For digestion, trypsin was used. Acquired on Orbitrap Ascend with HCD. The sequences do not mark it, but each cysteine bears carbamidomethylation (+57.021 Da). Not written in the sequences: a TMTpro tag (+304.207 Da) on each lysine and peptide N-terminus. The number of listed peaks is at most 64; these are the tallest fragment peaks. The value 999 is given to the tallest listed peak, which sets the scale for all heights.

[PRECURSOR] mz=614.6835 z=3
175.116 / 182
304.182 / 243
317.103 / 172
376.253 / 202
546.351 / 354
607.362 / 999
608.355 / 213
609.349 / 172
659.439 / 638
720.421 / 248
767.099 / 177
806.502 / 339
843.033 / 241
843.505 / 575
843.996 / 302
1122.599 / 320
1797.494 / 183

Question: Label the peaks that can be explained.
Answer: 175.116 (y1+) | 304.182 (y5++) | 317.103 (int. SND) | 376.253 (b1+) | 546.351 (b3+) | 607.362 (y5+) | 659.439 (b4+) | 806.502 (b5+) | 1122.599 (b8+)

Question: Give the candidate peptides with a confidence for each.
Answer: ALGLFSNDIPHVVR
ID confidence: near certain, 99%